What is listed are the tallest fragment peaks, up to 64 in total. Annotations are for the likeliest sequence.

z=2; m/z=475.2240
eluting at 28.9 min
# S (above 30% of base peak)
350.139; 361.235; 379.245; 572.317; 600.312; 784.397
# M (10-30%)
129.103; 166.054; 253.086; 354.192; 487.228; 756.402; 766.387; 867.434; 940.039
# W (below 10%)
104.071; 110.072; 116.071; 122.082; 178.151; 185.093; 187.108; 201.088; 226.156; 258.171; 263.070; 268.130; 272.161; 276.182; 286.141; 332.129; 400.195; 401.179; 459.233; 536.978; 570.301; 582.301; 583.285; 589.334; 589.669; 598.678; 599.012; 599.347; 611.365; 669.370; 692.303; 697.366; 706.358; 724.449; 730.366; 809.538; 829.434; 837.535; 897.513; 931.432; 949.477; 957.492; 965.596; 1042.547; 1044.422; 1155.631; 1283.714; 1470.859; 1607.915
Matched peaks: 166.05 [y1]; 185.09 [internal PS]; 253.09 [y2]; 286.14 [y3-CH4SO]; 332.13 [y3-H2O]; 350.14 [y3]; 400.20 [b3]; 459.23 [a4]; 487.23 [b4]; 572.32 [a5]; 582.30 [b5-H2O]; 583.29 [b5-NH3]; 600.31 [b5]; 669.37 [a6]; 697.37 [b6]; 706.36 [y6]; 756.40 [a7]; 766.39 [b7-H2O]; 784.40 [b7]
Proposed peptide: NERSIPSM(ox) (confidence 99%)
Mods: oxidation on M8 | Chemical formula: C37H64N12O15S | Mass error: -0.0 ppm | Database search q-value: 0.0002 | From protein: DNA topoisomerase 2-alpha (TOP2A, P11388) | Residues: 711-718

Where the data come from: The sample comes from Homo sapiens. Recorded for this sample: strain: HCT116; material: colon cancer cells. No digest: the peptides were measured without adding a protease. Acquisition instrument: Orbitrap Fusion Lumos.